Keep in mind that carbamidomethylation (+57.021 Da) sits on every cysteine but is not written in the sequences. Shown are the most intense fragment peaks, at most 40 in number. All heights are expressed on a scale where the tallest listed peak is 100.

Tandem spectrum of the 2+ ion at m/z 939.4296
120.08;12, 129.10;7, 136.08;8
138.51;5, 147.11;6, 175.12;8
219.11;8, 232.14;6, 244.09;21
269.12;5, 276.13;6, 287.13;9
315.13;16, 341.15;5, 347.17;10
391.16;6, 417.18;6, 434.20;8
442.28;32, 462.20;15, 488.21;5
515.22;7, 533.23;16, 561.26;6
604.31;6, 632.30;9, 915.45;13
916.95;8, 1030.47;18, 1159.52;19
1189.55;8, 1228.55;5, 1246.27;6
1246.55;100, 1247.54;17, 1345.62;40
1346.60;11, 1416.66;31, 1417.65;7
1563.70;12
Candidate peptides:
1. ADGAFAVSEDTENEPLGR, probability 99%
Calculated mass: 1876.8439 Da
Error: +0.4 ppm
Bond coverage: 11 of 17
Species: Marchantia polymorpha
Stretches of unproven order: A1-G3, T11-E14, P15-L16
Fragment annotation: {"120.08": "immonium F", "175.12": "y1", "219.11": "int(AF)", "232.14": "y2", "244.09": "b3", "276.13": "int(GAF)", "287.13": "a4", "315.13": "b4", "341.15": "int(NEP)", "347.17": "int(GAFA)", "391.16": "int(DGAF)", "434.20": "a5", "442.28": "y4", "462.20": "b5", "515.22": "b6-H2O", "533.23": "b6", "604.31": "a7", "632.30": "b7", "915.45": "y8", "1030.47": "y9", "1159.52": "y10", "1228.55": "y11-H2O", "1246.55": "y11", "1345.62": "y12", "1416.66": "y13"}

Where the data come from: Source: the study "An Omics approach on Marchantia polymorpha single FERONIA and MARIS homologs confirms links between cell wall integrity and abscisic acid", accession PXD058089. The sample was taken from Marchantia polymorpha. The sample: run type: fraction series; material: thallus with rhizoids; pooled conditions: Tak-1, Tak-2, Mpfer-1, Mpmri-1; extract: strong cation exchange fractionation; fraction: SCX fraction 5. The peptides come from proteins digested with trypsin. For these measurements the instrument was Q Exactive Plus and fragmentation was done by HCD.